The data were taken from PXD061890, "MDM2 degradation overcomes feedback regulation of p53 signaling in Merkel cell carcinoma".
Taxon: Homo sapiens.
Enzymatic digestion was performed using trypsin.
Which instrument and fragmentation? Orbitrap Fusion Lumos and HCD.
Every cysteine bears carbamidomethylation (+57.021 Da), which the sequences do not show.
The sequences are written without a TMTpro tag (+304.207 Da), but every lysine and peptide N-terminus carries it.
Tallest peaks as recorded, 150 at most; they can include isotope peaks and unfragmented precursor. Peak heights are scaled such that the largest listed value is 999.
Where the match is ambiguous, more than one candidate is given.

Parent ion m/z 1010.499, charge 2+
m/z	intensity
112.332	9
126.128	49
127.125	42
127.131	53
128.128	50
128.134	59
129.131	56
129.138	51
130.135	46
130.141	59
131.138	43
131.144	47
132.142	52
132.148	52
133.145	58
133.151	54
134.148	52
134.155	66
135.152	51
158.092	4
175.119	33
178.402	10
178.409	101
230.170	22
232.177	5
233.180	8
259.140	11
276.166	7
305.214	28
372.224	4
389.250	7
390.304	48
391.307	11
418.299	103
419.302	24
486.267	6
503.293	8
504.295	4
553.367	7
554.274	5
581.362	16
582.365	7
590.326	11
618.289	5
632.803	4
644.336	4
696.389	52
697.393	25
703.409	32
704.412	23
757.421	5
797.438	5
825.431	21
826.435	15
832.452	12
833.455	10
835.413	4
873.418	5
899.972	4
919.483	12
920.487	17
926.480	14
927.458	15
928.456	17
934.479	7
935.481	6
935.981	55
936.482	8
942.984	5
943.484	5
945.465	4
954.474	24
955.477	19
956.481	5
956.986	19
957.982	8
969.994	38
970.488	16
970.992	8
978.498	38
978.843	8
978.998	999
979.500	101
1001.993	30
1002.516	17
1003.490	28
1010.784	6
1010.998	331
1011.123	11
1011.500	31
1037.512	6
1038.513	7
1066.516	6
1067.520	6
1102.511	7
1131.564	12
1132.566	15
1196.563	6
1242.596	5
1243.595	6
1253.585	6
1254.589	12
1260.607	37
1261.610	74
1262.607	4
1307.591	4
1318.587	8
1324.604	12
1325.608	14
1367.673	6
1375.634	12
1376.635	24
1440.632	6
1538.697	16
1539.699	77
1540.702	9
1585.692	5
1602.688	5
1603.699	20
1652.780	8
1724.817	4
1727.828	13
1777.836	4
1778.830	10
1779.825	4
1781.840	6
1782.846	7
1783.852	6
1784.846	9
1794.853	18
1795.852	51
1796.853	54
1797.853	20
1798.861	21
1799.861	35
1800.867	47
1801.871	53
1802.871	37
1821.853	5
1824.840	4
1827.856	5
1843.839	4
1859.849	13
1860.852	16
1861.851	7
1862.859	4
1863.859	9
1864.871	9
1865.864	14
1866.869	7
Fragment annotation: y1 +R 175.119 | y2 +T 276.166 | y3 +L 389.250 | y4 +N 503.293 | y5 +S 590.326 | y6 +L 703.409 | y7 +E 832.452 | y8 +S 919.483 | y9 +M[+15.9949] 1066.516 | y11 +EE 1324.604 | y13 +YD 1602.688 | b1 +I 418.299 | b2 +Y 581.362 | b3 +D 696.389 | b4 +E 825.431 | b5 +E 954.474 | y1-NH3 158.092 | y2-NH3 259.140 | y3-NH3 372.224 | y4-NH3 486.267 | y9-CH4SO 1002.516 | y10-CH4SO 1131.564 | y11-CH4SO 1260.607 | y12-CH4SO 1375.634 | y13-CH4SO 1538.697 | b6-CH4SO 1037.512 | b8-CH4SO 1253.585 | b13-H2O 1827.856 | a1 390.304 | a2 553.367 | a4 797.438 | a5 926.480 | precursor-CH4SO^2 978.498 | precursor-NH3^2 1001.993 | intact tag 305.214 | tag reporter 126.128 | tag reporter 127.125 | tag reporter 127.131 | tag reporter 128.128 | tag reporter 128.134 | tag reporter 129.131 | tag reporter 129.138 | tag reporter 130.135 | tag reporter 130.141 | tag reporter 131.138 | tag reporter 131.144 | tag reporter 132.142 | tag reporter 132.148 | tag reporter 133.145 | tag reporter 133.151 | tag reporter 134.148 | tag reporter 134.155 | tag reporter 135.152 | a1 isotope 391.307 | b1 isotope 419.302 | y4 isotope 504.295 | b2 isotope 582.365 | b3 isotope 697.393 | y6 isotope 704.412 | b4 isotope 826.435 | y7 isotope 833.455 | b5 isotope 955.477 | b5 2nd isotope 956.481 | b6-CH4SO isotope 1038.513 | y9 isotope 1067.520 | y10-CH4SO isotope 1132.566 | y11 isotope 1325.608
Candidate: IYDEEM[+15.9949]SELSNLTR
Confidence: 99%
Modified residues: oxidation on M6; Explained intensity: 40%; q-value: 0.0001; From protein: LON peptidase N-terminal domain and RING finger protein 2 (LONRF2, Q1L5Z9); Observed mass: 2018.983 Da; Residues whose order the peaks leave open: none